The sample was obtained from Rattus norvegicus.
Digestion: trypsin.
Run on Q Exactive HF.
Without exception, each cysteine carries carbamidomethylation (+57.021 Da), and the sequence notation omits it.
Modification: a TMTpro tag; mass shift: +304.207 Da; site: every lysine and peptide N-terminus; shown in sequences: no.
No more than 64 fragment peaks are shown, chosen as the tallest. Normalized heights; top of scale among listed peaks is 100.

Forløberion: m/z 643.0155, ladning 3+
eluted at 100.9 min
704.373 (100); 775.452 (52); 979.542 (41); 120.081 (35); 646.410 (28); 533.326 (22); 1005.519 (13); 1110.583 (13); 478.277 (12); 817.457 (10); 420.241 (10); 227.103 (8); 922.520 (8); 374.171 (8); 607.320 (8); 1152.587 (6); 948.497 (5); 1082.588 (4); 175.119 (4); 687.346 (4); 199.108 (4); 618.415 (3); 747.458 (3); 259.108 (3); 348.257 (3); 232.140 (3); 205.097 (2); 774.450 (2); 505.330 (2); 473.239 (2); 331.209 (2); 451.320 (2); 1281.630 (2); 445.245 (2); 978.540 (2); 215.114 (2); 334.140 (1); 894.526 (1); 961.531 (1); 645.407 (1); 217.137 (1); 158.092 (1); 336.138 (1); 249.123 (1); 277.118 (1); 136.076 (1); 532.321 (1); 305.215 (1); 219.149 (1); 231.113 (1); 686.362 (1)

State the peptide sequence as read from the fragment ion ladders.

The neutral mass is 1926.025 Da for the 3+ precursor at m/z 643.0155.

With water plus a proton (19.018) as the starting point, the y ladder from the C-terminus reads:
y1 175.119: +156.101 = R
y2 232.140: +57.021 = G
y3 331.209: +99.069 = V
y4 478.277: +147.068 = F
y5 607.320: +129.043 = E
y6 704.373: +97.053 = P
y7 817.457: +113.084 = L/I
y8 948.497: +131.040 = M
y9 1005.519: +57.022 = G
y10 1152.587: +147.068 = F
y11 1281.630: +129.043 = E
MH+ exceeds the last y ion by 645.40, corresponding to an open gap

b series, reading in from the N-terminus, initial value a proton (1.007):
b1 420.241: +419.234 = D with the terminal +304.21
b2 533.326: +113.085 = L/I
b3 646.410: +113.084 = L/I
b4 775.452: +129.042 = E
b5 922.520: +147.068 = F
b6 979.542: +57.022 = G
b7 1110.583: +131.041 = M

So the match is DLIEFGMIPEFVGR, and its mass works out to 1926.025 Da. The masses do not tell L from I, so that choice is not read from the ladders.

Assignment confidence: firm
Assigned peaks:
immonium F 120.08
y1-NH3 158.09
y1 175.12
internal PE-CO 199.11
internal FG 205.10
y2-NH3 215.11
internal PE 227.10
y2 232.14
internal EF-CO 249.12
internal EF-H2O 259.11
internal EF 277.12
tag ion 305.22
y3 331.21
internal EFG 334.14
internal FGM 336.14
internal PEF 374.17
b1 420.24
internal PEFV 473.24
y4 478.28
a2 505.33
b2 533.33
y5 607.32
a3 618.42
b3 646.41
y6-H2O 686.36
y6-NH3 687.35
y6 704.37
a4 747.46
b4 775.45
y7 817.46
a5 894.53
b5 922.52
y8 948.50
b6-H2O 961.53
b6 979.54
y9 1005.52
a7 1082.59
b7 1110.58
y10 1152.59
y11 1281.63